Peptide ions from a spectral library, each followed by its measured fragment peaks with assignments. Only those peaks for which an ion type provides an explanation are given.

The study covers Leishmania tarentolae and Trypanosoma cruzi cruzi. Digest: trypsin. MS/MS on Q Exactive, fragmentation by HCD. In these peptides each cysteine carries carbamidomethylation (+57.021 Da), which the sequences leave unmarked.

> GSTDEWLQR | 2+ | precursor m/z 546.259
84.045 47 imm. E-H2O
86.097 76 imm. L/I
101.072 14 imm. Q
102.055 17 imm. E
112.088 15 imm. R-NH3
117.066 32 a2+
145.061 33 b2+
159.092 25 imm. W
161.092 14 int. ST-CO
175.119 100 y1+
189.087 14 int. ST
199.071 16 int. TD-H2O
217.082 23 int. TD
228.098 31 b3-H2O+
286.151 11 y2-NH3+
303.177 52 y2+
416.265 54 y3+
602.341 74 y4+
713.377 12 y5-H2O+
731.378 48 y5+
846.413 44 y6+
947.455 14 y7+
Estimated confidence: very strong, 99%

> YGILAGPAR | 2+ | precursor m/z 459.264
70.066 2 imm. P
86.097 100 imm. L/I
136.076 36 imm. Y
143.118 2 int. GI-CO
157.133 1 int. LA-CO
171.113 1 int. GI
175.119 5 y1+
185.128 2 int. LA
193.097 4 a2+
199.180 5 int. IL-CO
221.092 21 b2+
226.119 1 int. AGP
227.175 3 int. IL
284.196 2 int. GIL
306.180 2 a3+
326.183 3 y3-NH3+
334.176 14 b3+
343.209 3 y3+
355.233 1 int. GILA
383.203 3 y4-NH3+
400.230 27 y4+
454.242 2 y5-NH3+
471.267 43 y5+
567.327 1 y6-NH3+
584.352 37 y6+
697.436 4 y7+
754.458 10 y8+
Estimated confidence: very strong, 99%

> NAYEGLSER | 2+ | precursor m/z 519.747
84.045 24 imm. E-H2O
86.097 50 imm. L/I
87.056 19 a1+
102.055 15 imm. E
112.087 6 imm. R-NH3
136.076 73 imm. Y
158.093 100 a2+
175.119 37 y1+
186.087 49 b2+
332.123 7 b3-NH3+
349.151 18 b3+
391.193 15 y3+
561.301 71 y5+
672.333 6 y6-H2O+
690.343 45 y6+
853.406 47 y7+
Estimated confidence: very strong, 99%

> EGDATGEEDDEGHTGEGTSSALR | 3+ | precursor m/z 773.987
169.061 24 b2-H2O+
173.056 4 int. GD
173.093 8 int. AT
175.119 21 y1+
187.072 26 b2+
195.089 5 int. GH
244.093 6 int. GDA
270.109 11 int. DAT-H2O
284.088 100 b3-H2O+
288.119 14 int. DAT
288.204 6 y2+
302.099 48 b3+
316.115 5 int. GEE
345.142 16 a4+
355.125 31 b4-H2O+
359.241 5 y3+
373.136 11 b4+
446.273 8 y4+
456.173 41 b5-H2O+
474.185 10 b5+
513.193 8 b6-H2O+
533.305 12 y5+
634.355 7 y6+
691.376 37 y7+
708.824 6 y14++
766.337 6 y15++
820.415 11 y8+
821.852 6 y16-H2O++
830.856 8 y16++
877.441 55 y9+
886.370 5 y17-H2O++
914.884 8 y18-H2O++
923.890 35 y18++
960.483 4 y10-H2O+
965.402 5 y19-H2O++
974.409 9 y19++
978.487 65 y10+
1009.934 5 y20++
1115.549 12 y11+
1172.566 19 y12+
1301.618 6 y13+
1416.640 4 y14+
Estimated confidence: very strong, 99%

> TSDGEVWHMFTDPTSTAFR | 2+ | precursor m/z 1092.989
159.092 3 imm. W
175.119 9 y1+
187.072 2 int. GE
269.107 4 int. HM
286.138 3 int. GEV
302.099 4 int. DGE
322.187 2 y2+
324.145 9 int. WH
361.135 2 b4+
389.130 2 int. SDGE
393.224 3 y3+
401.166 3 int. DGEV
416.176 2 int. HMF
455.186 4 int. WHM
462.184 3 a5+
472.168 6 b5-H2O+
490.178 13 b5+
561.251 4 a6+
571.237 5 b6-H2O+
581.299 3 y5+
589.247 12 b6+
705.825 2 y12++
747.330 2 a7+
757.315 3 b7-H2O+
762.379 3 y7-NH3+
775.327 5 b7+
779.406 100 y7+
798.868 3 y13++
884.387 9 a8+
894.437 9 y8+
912.384 18 b8+
941.434 5 y16++
995.481 14 y9+
1043.422 11 b9+
1142.548 27 y10+
1190.496 3 b10+
1273.590 34 y11+
1406.572 18 b12+
1410.642 32 y12+
1596.734 16 y13+
1695.781 2 y14+
Estimated confidence: very strong, 99%